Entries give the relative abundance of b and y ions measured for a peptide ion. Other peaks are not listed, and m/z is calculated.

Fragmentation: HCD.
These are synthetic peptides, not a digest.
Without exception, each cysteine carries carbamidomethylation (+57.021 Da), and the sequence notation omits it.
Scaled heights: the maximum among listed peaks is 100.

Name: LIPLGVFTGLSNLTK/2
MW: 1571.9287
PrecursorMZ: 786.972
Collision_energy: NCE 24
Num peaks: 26
147.113 11 y1
227.175 5 b2
248.160 8 y2
324.228 8 b3
361.245 2 y3
437.312 2 b4
475.287 3 y4
494.334 1 b5
562.320 6 y5
593.402 2 b6
625.361 2 y12++
673.888 100 y13++
675.404 4 y6
730.430 51 y14++
732.425 5 y7
833.473 7 y8
898.540 3 b9
980.541 15 y9
1011.624 2 b10
1079.609 3 y10
1136.631 18 y11
1212.699 2 b12
1249.715 20 y12
1325.783 2 b13
1346.768 11 y13
1459.852 2 y14

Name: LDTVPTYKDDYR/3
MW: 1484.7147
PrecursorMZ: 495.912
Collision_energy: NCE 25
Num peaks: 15
175.119 1 y1
229.118 21 b2
330.166 5 b3
338.182 27 y2
453.209 2 y3
480.725 2 y7++
529.251 100 y8++
568.236 3 y4
578.785 10 y9++
629.309 41 y10++
686.823 76 y11++
696.331 3 y5
859.394 3 y6
960.442 2 y7
1057.495 17 y8

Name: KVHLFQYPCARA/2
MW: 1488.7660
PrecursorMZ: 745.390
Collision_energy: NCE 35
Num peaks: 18
228.171 5 b2
246.156 4 y2
317.193 5 y3
365.230 21 b3
477.224 3 y4
478.314 10 b4
574.277 44 y5
625.382 3 b5
631.809 27 y10++
681.343 2 y11++
737.340 30 y6
753.441 2 b6
865.398 35 y7
916.504 3 b7
1012.467 100 y8
1125.551 53 y9
1262.610 10 y10
1361.678 2 y11

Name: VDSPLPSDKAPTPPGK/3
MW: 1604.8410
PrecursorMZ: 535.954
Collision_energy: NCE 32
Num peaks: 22
147.113 3 y1
204.134 1 y2
215.103 43 b2
298.674 8 y6++
301.187 10 y3
302.135 8 b3
334.192 1 y7++
398.240 52 y4
512.271 1 b5
547.796 100 y11++
596.340 19 y6
604.338 17 y12++
652.864 18 y13++
667.377 8 y7
696.380 34 y14++
753.894 17 y15++
795.472 4 y8
811.383 2 b8
910.499 2 y9
997.531 4 y10
1094.584 33 y11
1207.668 2 y12